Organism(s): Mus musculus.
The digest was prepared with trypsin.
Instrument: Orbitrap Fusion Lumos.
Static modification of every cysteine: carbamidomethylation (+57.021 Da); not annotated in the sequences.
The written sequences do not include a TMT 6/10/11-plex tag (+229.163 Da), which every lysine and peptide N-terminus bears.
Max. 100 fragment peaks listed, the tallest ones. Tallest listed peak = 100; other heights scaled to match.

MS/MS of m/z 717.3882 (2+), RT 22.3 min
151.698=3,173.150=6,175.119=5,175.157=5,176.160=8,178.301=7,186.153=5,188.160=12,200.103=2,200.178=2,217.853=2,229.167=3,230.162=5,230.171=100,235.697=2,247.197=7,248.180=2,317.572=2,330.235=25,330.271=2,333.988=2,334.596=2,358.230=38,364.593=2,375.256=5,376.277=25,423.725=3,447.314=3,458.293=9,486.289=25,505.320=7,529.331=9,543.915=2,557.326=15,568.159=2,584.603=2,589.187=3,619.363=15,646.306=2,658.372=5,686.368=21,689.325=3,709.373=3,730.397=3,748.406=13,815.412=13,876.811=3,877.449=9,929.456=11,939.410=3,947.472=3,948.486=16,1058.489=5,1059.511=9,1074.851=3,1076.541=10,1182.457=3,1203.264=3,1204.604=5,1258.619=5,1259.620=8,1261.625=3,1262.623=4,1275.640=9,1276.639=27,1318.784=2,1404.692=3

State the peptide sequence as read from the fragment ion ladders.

Precursor record: m/z 717.3882 | charge 2+ | neutral mass 1432.762 Da.

y series (read from the C-terminus; start 19.018, water plus a proton):
y1 376.277: +357.259 = K(+229.16)
y2 505.320: +129.043 = E
y3 619.363: +114.043 = N
y4 748.406: +129.043 = E
y5 877.449: +129.043 = E
y6 948.486: +71.037 = A
y7 1076.541: +128.055 = Q
The gap from the last y ion to the whole peptide (MH+) is 357.23, which corresponds to Q with the terminal +229.16

The b series goes from the N-terminus, and its starting value is a proton (1.007):
b1 358.230: +357.223 = Q with the terminal +229.16
b2 486.289: +128.059 = Q
b3 557.326: +71.037 = A
b4 686.368: +129.042 = E
b5 815.412: +129.044 = E
b6 929.456: +114.044 = N
b7 1058.489: +129.033 = E
Gap from the last b ion to MH+ - H2O: 357.27 = K(+229.16)

matched_peptide = QQAEENEK; calculated_mass = 1432.756 Da.

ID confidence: 99%
Matched peaks:
m/z 376.277: y1 +K
m/z 505.320: y2 +E
m/z 619.363: y3 +N
m/z 748.406: y4 +E
m/z 877.449: y5 +E
m/z 948.486: y6 +A
m/z 1076.541: y7 +Q
m/z 358.230: b1 +Q
m/z 486.289: b2 +Q
m/z 557.326: b3 +A
m/z 686.368: b4 +E
m/z 815.412: b5 +E
m/z 929.456: b6 +N
m/z 1058.489: b7 +E
m/z 730.397: y4-H2O
m/z 1059.511: y7-NH3
m/z 330.235: a1
m/z 458.293: a2
m/z 529.331: a3
m/z 658.372: a4
m/z 200.103: int(QA)
m/z 230.171: tag ion